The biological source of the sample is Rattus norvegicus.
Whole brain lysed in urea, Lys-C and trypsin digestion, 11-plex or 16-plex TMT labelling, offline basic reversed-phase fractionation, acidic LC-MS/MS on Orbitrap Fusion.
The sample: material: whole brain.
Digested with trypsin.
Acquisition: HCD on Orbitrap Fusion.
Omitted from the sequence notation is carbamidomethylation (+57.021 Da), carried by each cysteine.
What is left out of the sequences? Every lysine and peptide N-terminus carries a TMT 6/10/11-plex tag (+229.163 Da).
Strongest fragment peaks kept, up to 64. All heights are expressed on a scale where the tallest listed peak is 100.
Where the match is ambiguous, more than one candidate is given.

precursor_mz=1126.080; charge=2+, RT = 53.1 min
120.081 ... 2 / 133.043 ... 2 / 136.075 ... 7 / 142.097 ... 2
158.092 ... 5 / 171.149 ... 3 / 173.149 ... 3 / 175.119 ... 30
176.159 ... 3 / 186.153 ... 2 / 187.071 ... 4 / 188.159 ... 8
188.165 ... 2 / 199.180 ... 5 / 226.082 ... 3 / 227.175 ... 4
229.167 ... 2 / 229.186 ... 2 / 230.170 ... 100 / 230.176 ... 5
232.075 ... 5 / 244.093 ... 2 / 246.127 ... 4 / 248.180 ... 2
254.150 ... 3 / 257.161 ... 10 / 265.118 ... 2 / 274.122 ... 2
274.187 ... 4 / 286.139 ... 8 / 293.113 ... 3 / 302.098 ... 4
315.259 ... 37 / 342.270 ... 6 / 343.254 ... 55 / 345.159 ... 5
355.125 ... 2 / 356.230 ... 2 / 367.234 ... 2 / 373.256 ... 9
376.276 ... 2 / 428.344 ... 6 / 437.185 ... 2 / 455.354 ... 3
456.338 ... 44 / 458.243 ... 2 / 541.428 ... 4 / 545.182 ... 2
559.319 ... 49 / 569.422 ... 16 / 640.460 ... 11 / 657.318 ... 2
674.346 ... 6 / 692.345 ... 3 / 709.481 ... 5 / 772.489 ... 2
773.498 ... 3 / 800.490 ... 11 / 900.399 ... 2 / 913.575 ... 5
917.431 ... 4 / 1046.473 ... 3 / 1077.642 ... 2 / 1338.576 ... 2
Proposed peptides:
1. ILIACLYEENEDGEVVR [99%]
Formula: C95[13C]4H160N23[15N]O33S | Calculated monoisotopic mass: 2250.1405 Da | Matched intensity: 87% | Protein's organism: Rattus norvegicus | Neutral mass: 2250.145 Da | Order not shown by the fragments: Y7-E8, N10-E11, G13-E14
Ions assigned: 133.04 Imm-C(cam), 136.08 Imm-Y, 158.09 y1-NH3, 175.12 y1, 187.07 internal GE, 199.18 internal LI-CO, 226.08 internal EN-H2O, 227.18 internal LI, 230.17 tag ion, 232.08 internal AC, 244.09 internal EN, 246.13 internal CL-CO, 257.16 y2-NH3, 265.12 internal YE-CO, 274.12 internal CL, 274.19 y2, 286.14 internal GEV, 293.11 internal YE, 302.10 internal EDG, 315.26 a1, 343.25 b1, 345.16 internal IAC, 356.23 y3-NH3, 373.26 y3, 428.34 a2, 437.19 internal CLY, 456.34 b2, 458.24 internal LIAC, 541.43 a3, 559.32 y5, 569.42 b3, 640.46 b4, 657.32 y6-NH3, 674.35 y6, 800.49 b5, 900.40 y8-NH3, 913.58 b6, 917.43 y8, 1046.47 y9, 1338.58 y11